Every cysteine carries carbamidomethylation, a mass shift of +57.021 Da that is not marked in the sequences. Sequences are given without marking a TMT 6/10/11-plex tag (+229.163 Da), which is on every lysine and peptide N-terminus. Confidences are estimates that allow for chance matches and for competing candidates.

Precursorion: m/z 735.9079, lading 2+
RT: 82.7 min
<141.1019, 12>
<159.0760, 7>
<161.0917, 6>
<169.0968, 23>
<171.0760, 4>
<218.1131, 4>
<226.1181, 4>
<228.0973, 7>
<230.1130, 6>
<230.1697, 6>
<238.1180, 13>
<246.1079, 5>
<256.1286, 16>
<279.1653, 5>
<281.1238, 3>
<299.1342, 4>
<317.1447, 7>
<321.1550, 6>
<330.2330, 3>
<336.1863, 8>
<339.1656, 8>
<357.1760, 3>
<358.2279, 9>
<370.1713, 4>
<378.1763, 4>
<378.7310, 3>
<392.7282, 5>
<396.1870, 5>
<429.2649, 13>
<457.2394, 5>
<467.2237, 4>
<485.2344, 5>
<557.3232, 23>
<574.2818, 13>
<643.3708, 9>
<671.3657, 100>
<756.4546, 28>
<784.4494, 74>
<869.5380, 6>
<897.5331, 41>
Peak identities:
y2 +AA 161.0917
y3 +G 218.1131
y7 574.2818
b2 +GA 358.2279
b3 +A 429.2649
b4 +Q 557.3232
b5 +N 671.3657
b6 +I 784.4494
b7 +I 897.5331
a2 330.2330
a5 643.3708
a6 756.4546
a7 869.5380
int. PA-CO 141.1019
int. AS 159.0760
int. PA 169.0968
int. STG-H2O 228.0973
int. TGA 230.1130
int. PAS-H2O 238.1180
int. STG 246.1079
int. PAS 256.1286
int. ASTG 317.1447
int. PAST 357.1760
int. PASTGA 485.2344
cleaved tag 230.1697
Best match: GAAQNIIPASTGAA (firm)
Chemical formula: C60[13C]4H108N17[15N]O21
Calculated monoisotopic mass: 1469.8041 Da
Explained intensity: 86%
Bond coverage: 8 of 13
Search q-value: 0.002
Observed mass: 1469.801 Da

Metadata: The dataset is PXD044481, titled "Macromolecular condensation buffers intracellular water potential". Organism: Mus musculus. Recorded for this sample: material: primary lung fibroblasts; tmt channels: control, hypoosmotic, hyperosmotic, low temperature, high temperature (duplicates) mixed in one run. Cleavage enzyme: trypsin. Instrument: Q Exactive, HCD.